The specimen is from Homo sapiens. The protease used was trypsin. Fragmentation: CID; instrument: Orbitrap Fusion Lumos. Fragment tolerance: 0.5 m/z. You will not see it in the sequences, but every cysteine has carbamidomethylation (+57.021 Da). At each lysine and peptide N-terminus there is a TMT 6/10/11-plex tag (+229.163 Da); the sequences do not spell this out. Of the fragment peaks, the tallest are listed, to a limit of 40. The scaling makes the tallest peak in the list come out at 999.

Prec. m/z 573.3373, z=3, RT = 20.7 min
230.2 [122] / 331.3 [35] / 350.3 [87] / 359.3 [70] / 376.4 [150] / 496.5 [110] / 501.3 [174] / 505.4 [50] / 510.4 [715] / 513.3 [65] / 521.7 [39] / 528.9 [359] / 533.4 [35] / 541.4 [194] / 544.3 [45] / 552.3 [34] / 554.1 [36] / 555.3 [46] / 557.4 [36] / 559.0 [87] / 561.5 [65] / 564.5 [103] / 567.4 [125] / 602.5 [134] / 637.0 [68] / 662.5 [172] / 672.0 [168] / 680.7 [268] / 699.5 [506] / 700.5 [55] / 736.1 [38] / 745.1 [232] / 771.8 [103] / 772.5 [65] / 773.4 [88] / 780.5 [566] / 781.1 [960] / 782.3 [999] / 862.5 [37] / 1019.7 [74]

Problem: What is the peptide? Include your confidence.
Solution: ESSEKPPEK (0.99)

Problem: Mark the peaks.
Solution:
- 376.4: y1
- 505.4: y2
- 602.5: y3
- 699.5: y4
- 350.3: y4++
- 528.9: y5++
- 637.0: y7++
- 680.7: y8++
- 359.3: b1
- 533.4: b3
- 662.5: b4
- 1019.7: b5
- 510.4: b5++
- 559.0: b6++
- 501.3: b5-H2O++
- 331.3: a1
- 567.4: prec-H2O+++
- 700.5: y4 isotope

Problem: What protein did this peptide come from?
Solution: Microtubule-associated protein 1A (MAP1A, P78559), residues 365 to 373.

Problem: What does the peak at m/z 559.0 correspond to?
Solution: The peak at m/z 559.0 is the ion b6++, which here means the first 6 residues (ESSEKP), charge 2+.